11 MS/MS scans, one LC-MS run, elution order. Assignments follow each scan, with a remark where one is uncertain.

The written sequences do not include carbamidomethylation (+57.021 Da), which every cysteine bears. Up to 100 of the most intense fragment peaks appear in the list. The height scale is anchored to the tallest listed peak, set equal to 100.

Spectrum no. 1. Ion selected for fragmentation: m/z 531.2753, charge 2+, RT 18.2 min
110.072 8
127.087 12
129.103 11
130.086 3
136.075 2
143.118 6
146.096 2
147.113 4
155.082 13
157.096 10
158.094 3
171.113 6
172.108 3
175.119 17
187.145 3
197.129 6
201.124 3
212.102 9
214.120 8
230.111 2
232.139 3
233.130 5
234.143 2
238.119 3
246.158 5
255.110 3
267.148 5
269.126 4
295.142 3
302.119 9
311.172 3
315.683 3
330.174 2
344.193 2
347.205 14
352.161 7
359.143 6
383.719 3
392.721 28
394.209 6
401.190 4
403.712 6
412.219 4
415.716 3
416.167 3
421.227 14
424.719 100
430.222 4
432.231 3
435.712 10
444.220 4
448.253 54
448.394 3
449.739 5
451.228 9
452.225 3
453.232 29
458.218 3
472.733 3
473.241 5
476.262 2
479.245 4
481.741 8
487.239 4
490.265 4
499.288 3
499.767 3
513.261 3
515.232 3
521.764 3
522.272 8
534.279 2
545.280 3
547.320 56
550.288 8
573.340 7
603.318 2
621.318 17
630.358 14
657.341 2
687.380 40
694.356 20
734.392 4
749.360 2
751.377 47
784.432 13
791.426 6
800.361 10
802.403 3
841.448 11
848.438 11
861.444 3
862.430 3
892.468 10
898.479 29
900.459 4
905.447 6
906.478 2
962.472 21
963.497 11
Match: VGGPGM(ox)VTTAR
Match probability: 99%
Mods: oxidation on M6
Monoisotopic mass: 1060.5335 Da
Peak labels:
424.719 y8++
547.320 y5
448.253 y4
751.377 y7
687.380 y7-CH4SO
453.232 y9++
898.479 y10-CH4SO
392.721 y8-CH4SO++
962.472 y10
694.356 y6
175.119 y1
347.205 y3
630.358 y6-CH4SO
155.082 int(GP)
784.432 y8-CH4SO
127.087 int(GP-CO)
848.438 y8
129.103 a2
841.448 y9-CH4SO
157.096 b2
451.228 b6-CH4SO
302.119 int(PGM(ox))
212.102 int(GGP)
481.741 y10++
522.272 precursor-H2O++
214.120 b3
905.447 y9
246.158 y2
449.739 y10-CH4SO++
444.220 y9-H2O++
269.126 int(GGPG)
515.232 b6
472.733 y10-H2O++
311.172 b4
158.094 y1-NH3
415.716 y8-H2O++
201.124 int(VT)
330.174 y3-NH3

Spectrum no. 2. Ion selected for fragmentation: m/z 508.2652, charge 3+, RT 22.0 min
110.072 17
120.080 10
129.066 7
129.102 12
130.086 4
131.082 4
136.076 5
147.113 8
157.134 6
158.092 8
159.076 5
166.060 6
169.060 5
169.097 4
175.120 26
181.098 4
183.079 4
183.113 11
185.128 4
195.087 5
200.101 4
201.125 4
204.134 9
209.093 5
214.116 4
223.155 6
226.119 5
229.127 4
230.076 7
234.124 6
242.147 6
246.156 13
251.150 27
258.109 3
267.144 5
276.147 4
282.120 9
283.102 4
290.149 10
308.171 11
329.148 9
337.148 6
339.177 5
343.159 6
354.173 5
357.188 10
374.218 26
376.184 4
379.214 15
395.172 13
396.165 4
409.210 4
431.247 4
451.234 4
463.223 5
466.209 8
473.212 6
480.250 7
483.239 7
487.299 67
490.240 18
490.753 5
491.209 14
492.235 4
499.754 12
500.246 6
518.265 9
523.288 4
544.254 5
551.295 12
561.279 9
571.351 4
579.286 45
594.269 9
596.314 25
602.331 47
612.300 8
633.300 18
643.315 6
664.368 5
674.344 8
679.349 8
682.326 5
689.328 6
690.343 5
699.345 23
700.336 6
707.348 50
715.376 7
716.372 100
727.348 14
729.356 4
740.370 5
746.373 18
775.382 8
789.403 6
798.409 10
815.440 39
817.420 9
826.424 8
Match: LHGAEAQVNDLQAR isolated at M+1
Match probability: 99%
Mods: none
Monoisotopic mass: 1520.7696 Da
Peak labels:
716.372 y6
487.299 y4
707.348 b7
602.331 y5
579.286 b6
815.440 y7
251.150 b2
175.120 y1
374.218 y3
699.345 y6-NH3
490.240 b5-H2O
110.072 H immonium
379.214 b4
246.156 y2
551.295 a6
308.171 b3
798.409 y7-NH3
290.149 b6++
357.188 y3-NH3
561.279 b6-H2O
329.148 int(EAQ)
674.344 b13++
158.092 y1-NH3
230.076 int(ND)
129.066 int(GA)
689.328 b7-H2O
789.403 b8-NH3
223.155 a2
195.087 int(HG)
354.173 b7++
229.127 y2-NH3
258.109 int(GAE)

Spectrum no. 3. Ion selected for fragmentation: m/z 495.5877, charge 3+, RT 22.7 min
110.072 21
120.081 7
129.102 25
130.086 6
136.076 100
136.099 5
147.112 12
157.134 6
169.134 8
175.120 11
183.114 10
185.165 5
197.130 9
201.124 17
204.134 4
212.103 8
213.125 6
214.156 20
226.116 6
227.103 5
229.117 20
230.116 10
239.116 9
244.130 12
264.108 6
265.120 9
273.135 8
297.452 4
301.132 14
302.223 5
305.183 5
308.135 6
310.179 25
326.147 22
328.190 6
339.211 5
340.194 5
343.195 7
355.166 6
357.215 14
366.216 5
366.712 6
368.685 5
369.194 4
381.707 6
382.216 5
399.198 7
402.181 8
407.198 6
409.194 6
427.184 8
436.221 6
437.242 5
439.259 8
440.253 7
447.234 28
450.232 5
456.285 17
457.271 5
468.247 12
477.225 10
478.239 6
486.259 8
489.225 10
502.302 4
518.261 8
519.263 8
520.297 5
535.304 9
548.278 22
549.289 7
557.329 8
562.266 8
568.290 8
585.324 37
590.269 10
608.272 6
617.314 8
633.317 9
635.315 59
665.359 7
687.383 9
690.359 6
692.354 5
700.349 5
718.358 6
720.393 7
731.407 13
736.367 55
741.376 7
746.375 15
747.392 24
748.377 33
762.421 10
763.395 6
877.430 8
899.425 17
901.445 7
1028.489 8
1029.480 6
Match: KDLVEYTSTHYK isolated at M+1
Match probability: 99%
Mods: none
Monoisotopic mass: 1482.7355 Da
Peak labels:
136.076 Y immonium
635.315 y5
736.367 y6
585.324 b5
748.377 b6
447.234 y3
129.102 y1-H2O
310.179 y2
548.278 y4
326.147 int(STH)
110.072 H immonium
229.117 int(DL)
456.285 b4
899.425 y7
201.124 int(DL-CO)
357.215 b3
301.132 int(HY)
244.130 b2
147.112 y1
239.116 int(TH)
265.120 int(YT)
568.290 b5-NH3
1028.489 y8
617.314 y5-H2O
519.263 b9++
439.259 b4-NH3
557.329 a5
273.135 int(HY-CO)
720.393 a6
308.135 int(STH-H2O)
718.358 y6-H2O
130.086 y1-NH3
226.116 b2-H2O
368.685 y6++
227.103 b2-NH3

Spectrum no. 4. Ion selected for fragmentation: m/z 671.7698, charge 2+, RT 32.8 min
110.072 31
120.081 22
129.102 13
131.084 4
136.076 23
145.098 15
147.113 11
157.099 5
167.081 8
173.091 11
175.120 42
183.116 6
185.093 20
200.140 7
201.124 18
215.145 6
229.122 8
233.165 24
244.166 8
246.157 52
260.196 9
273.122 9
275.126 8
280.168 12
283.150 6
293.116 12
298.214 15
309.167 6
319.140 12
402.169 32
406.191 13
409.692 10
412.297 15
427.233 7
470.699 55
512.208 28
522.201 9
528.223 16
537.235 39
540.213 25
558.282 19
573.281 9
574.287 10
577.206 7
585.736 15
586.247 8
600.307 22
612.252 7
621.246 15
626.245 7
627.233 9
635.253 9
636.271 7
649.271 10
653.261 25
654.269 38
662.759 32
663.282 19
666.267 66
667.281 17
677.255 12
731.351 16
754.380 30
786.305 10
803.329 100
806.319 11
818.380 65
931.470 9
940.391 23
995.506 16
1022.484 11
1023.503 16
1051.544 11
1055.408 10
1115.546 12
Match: TADDHHEMCAR
Match probability: 99%
Mods: only the fixed ones
Monoisotopic mass: 1341.5190 Da
Peak labels:
803.329 y6
666.267 y5
470.699 y7++
246.157 y2
175.120 y1
537.235 y4
402.169 y6++
662.759 precursor-H2O++
110.072 H immonium
512.208 a5
540.213 b5
940.391 y7
145.098 a2
621.246 y10++
406.191 y3
677.255 b6
173.091 b2
806.319 b7
786.305 y6-NH3
649.271 a6
1055.408 y8
522.201 b5-H2O
275.126 int(HH)
577.206 y9-NH3++

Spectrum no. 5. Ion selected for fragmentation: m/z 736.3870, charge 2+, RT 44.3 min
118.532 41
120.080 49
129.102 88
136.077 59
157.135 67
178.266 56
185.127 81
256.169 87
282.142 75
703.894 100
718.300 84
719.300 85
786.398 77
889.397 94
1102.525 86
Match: LAAINVENVEENR isolated at M+1
Match probability: 85%
Mods: none
Monoisotopic mass: 1469.7474 Da
Peak labels:
889.397 y7
256.169 b3
1102.525 y9
185.127 b2
157.135 a2

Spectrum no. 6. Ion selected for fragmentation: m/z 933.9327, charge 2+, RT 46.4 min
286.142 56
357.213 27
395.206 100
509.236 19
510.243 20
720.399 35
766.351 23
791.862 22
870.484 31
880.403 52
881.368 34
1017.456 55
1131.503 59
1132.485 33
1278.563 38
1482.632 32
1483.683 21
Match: IGDVGFFNHNQQN(deam)GYR
Match probability: 98%
Mods: deamidation on N13
Monoisotopic mass: 1865.8445 Da
Peak labels:
395.206 y3
1131.503 y9
286.142 b3
1017.456 y8
880.403 y7
1278.563 y10
1482.632 y12
766.351 y6
510.243 y4
509.236 y8++

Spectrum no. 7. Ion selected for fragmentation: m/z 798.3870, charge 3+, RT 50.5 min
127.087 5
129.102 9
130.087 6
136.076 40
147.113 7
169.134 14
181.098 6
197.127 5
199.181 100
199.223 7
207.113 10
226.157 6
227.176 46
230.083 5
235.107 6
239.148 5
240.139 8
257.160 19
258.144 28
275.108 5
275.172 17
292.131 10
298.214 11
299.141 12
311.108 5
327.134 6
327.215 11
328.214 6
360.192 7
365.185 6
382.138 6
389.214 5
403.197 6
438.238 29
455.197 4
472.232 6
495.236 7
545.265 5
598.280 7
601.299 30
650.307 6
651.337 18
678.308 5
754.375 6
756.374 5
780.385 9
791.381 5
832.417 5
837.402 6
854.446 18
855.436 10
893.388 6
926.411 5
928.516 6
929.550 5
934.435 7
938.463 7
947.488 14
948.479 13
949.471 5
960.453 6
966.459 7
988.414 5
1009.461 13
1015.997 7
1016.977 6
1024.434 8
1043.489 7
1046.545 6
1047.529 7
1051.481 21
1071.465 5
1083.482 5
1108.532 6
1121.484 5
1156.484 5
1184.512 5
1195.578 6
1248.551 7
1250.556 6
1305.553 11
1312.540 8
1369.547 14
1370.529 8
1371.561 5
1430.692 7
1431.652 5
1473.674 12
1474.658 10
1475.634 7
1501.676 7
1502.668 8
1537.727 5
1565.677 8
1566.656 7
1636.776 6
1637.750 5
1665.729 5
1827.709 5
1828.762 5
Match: IIAYM(ox)IERDECQGPVYYQK isolated at M+1
Match probability: 90%
Mods: oxidation on M5
Monoisotopic mass: 2391.1239 Da
Peak labels:
199.181 a2
227.176 b2
136.076 Y immonium
601.299 y4
438.238 y3
258.144 y2-NH3
257.160 y2-H2O
854.446 y7
275.172 y2
298.214 b3
129.102 y1-H2O
780.385 y6-NH3
147.113 y1
360.192 int(PVY)
130.087 y1-NH3
1083.482 y17++
455.197 int(YYQ)

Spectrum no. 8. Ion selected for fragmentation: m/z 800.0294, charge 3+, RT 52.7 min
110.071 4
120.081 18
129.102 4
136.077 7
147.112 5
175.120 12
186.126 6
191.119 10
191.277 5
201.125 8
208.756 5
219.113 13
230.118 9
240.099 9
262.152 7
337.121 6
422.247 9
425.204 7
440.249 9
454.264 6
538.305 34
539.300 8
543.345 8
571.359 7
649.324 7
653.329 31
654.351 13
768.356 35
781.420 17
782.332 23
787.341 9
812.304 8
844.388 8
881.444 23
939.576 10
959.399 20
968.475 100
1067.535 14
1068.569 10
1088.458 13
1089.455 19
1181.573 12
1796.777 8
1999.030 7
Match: FASTHNEGDEQNVSLDDYLSR isolated at M+1
Match probability: 99%
Mods: none
Monoisotopic mass: 2396.0517 Da
Peak labels:
968.475 y8
768.356 y6
538.305 y4
653.329 y5
881.444 y7
959.399 b9
120.081 F immonium
1067.535 y9
219.113 b2
175.120 y1
1181.573 y10
191.119 a2
787.341 b7
201.125 int(SL)
136.077 Y immonium
262.152 y2
110.071 H immonium

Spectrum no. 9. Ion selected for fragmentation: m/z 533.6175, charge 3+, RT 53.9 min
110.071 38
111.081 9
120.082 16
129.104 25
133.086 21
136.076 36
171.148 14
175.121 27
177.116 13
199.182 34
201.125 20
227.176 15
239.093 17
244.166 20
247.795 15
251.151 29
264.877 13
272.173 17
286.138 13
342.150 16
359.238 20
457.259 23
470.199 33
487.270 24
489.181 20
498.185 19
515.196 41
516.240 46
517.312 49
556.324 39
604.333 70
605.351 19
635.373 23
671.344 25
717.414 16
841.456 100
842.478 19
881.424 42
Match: LVHEGVMDLSSAIAR isolated at M+1
Match probability: 80%
Peak labels:
604.333 y6
517.312 y5
881.424 b8
110.071 H immonium
175.121 y1
359.238 y3
717.414 y7
286.138 int(EGV)

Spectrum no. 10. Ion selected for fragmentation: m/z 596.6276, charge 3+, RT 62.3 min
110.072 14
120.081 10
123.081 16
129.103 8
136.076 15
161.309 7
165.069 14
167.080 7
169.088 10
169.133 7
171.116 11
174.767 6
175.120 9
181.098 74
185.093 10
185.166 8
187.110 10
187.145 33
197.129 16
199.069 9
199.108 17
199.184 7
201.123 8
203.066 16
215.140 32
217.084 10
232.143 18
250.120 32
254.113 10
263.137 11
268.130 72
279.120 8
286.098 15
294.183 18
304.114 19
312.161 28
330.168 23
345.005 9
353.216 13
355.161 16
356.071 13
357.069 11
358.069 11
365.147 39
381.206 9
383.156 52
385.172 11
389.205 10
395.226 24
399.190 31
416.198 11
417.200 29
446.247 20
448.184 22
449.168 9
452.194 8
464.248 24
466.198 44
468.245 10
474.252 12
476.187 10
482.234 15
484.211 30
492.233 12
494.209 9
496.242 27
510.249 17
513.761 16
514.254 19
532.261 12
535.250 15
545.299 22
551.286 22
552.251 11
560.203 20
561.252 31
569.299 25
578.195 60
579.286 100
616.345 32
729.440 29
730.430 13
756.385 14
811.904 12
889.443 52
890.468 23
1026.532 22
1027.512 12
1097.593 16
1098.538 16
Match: M(ox)QSDLVAHCLAAIEGR isolated at M+1
Match probability: 99%
Mods: oxidation on M1
Monoisotopic mass: 1785.8502 Da
Peak labels:
181.098 y3++
889.443 y8
616.345 y6
729.440 y7
545.299 y5
1026.532 y9
232.143 y2
513.761 y9++
756.385 y14++
110.072 H immonium
811.904 y15-NH3++
175.120 y1

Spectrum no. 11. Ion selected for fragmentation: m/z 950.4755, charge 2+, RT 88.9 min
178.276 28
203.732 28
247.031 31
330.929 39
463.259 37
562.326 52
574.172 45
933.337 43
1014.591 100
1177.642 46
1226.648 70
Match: DYNTDLYPILEVGTSAK isolated at M+1
Match probability: 90%
Mods: none
Monoisotopic mass: 1897.9309 Da
Peak labels:
1014.591 y10
562.326 y6
1177.642 y11
463.259 y5

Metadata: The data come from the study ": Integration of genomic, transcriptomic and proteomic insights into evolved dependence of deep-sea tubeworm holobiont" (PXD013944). Metaproteomic profiling of the symbiont-bearing trophosome of a methane-seep tubeworm, integrated with symbiont genome and holobiont transcriptome data, to study host-symbiont interdependence. Trophosome tissue from three individuals served as replicates; there are no experimental treatment groups. Sample conditions: organism: Paraescarpia echinospica with endosymbiont; material: trophosome; setting: deep-sea cold seep. Cleaved with trypsin. Measurements were performed with LTQ Orbitrap as the instrument.